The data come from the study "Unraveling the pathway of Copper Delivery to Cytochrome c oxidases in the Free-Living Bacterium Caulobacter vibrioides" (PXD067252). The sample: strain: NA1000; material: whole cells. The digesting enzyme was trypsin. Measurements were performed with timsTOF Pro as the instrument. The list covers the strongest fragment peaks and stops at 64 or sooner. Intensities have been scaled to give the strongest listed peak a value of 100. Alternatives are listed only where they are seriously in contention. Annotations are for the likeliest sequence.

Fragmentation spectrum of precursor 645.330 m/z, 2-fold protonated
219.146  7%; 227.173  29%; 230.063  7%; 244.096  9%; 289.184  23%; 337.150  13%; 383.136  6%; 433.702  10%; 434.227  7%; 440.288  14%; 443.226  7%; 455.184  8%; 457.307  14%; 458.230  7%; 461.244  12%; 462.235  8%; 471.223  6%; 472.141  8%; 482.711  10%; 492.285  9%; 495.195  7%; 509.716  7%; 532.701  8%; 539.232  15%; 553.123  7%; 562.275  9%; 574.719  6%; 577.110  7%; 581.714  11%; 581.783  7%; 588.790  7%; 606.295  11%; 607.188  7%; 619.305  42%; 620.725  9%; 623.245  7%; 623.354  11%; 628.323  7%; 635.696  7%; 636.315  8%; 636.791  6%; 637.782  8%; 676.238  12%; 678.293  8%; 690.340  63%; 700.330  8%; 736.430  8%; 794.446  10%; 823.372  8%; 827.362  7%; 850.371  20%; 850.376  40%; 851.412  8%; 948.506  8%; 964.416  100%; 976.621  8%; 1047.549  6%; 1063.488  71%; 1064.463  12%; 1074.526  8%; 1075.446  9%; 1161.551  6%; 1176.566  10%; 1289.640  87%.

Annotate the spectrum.
227.173 [b2]; 289.184 [y3]; 440.288 [b4]; 461.244 [y5]; 482.711 [y10(2+)]; 562.275 [y6]; 588.790 [y12(2+)]; 619.305 [y7]; 636.315 [parent-H2O(2+)]; 690.340 [y8]; 850.371 [y9]; 964.416 [y10]; 1063.488 [y11]; 1176.566 [y12]

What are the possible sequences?
ILVNC(cam)AGTGN(deam)AAK (98%)

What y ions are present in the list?
y3, y5, y6, y7, y8, y9, y10, y11 and y12.

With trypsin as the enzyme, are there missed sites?
Missed sites: 0.